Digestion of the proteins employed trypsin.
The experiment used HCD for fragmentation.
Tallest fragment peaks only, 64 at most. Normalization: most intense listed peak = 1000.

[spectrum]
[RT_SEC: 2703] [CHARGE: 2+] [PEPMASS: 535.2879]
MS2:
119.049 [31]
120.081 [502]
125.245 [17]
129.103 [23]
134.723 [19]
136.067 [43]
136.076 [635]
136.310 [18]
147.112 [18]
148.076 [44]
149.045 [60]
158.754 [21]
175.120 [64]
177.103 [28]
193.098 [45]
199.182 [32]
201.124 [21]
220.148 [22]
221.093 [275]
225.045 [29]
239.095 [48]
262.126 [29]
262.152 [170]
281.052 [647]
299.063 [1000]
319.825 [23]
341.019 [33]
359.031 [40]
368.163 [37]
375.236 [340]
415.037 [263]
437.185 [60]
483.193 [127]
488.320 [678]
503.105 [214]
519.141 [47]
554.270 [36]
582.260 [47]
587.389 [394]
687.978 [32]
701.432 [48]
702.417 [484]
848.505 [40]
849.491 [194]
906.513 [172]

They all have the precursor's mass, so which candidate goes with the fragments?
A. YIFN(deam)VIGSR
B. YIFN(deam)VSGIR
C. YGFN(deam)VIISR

It is C, YGFN(deam)VIISR.

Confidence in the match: 0.99
What each peak is: 120.081 -> Imm-F | 136.076 -> Imm-Y | 175.120 -> y1 | 193.098 -> a2 | 201.124 -> internal-IS | 221.093 -> b2 | 262.152 -> y2 | 368.163 -> b3 | 375.236 -> y3 | 483.193 -> b4 | 488.320 -> y4 | 582.260 -> b5 | 587.389 -> y5 | 702.417 -> y6 | 849.491 -> y7 | 906.513 -> y8